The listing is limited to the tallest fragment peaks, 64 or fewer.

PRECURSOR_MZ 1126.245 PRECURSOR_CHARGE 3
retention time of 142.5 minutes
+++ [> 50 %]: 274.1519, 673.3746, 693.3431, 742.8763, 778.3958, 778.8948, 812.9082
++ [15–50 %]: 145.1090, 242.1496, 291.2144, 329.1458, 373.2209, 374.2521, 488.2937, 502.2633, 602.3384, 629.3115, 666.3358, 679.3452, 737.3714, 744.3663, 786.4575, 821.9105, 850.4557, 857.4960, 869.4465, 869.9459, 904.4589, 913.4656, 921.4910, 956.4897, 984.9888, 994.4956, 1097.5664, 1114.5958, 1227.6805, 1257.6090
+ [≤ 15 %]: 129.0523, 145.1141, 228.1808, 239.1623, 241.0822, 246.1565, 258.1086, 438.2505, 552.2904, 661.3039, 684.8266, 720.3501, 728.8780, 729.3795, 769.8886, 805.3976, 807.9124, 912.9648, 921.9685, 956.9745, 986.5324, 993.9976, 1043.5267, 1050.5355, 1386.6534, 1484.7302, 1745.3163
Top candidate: [iTRAQ4plex]-EVEQNLERDQVASLSSGVIQEALANNM[Oxidation]K[iTRAQ4plex] (confidence 99%)
Elemental formula: C135[13C]6H238N40[15N]2O51S
Explained intensity: 89%
Cleavages seen: 20 of 27
Taxon: Mus musculus
Measured neutral mass: 3375.713 Da
Order not shown by the fragments: Q4-N5, L6-D9, L14-S15, S16-G17, I19-Q20
Matched peaks: 145.1090 tag ion | 242.1496 int(IQ) | 246.1565 a1 | 258.1086 int(EQ) | 274.1519 b1 | 291.2144 y1 | 329.1458 int(QEA) | 373.2209 b2 | 374.2521 y2-CH4SO | 438.2505 y2 | 488.2937 y3-CH4SO | 502.2633 b3 | 552.2904 y3 | 602.3384 y4-CH4SO | 629.3115 b9++ | 666.3358 y4 | 673.3746 y5-CH4SO | 684.8266 b10-NH3++ | 693.3431 b10++ | 720.3501 y5-NH3 | 737.3714 y5 | 742.8763 b11++ | 744.3663 b5 | 769.8886 b12-NH3++ | 778.3958 b12++ | 778.8948 b12++ isotope | 786.4575 y6-CH4SO | 812.9082 b13-H2O++ | 821.9105 b13++ | 850.4557 y6 | 857.4960 y7-CH4SO | 869.4465 b14-H2O++ | 869.9459 b14-NH3++ | 904.4589 y7-NH3 | 912.9648 b15-H2O++ | 913.4656 b15-H2O++ isotope | 921.4910 y7 | 921.9685 b15++ | 956.4897 b16-H2O++ | 956.9745 b16-NH3++ | 984.9888 b17-H2O++ | 986.5324 y8-CH4SO | 993.9976 b17++ | 1043.5267 b18++ | 1050.5355 y8 | 1114.5958 y9-CH4SO | 1227.6805 y10-CH4SO | 1257.6090 b9 | 1484.7302 b11

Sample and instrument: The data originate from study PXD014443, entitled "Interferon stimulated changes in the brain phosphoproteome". Species sampled: Mus musculus. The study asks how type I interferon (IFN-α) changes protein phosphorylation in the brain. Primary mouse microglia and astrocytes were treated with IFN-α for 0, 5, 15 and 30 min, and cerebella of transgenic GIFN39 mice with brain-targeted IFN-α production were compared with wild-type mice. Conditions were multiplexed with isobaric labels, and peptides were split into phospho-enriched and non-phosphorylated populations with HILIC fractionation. Peptides were produced with trypsin as the protease. Measurements were performed with Q Exactive as the instrument.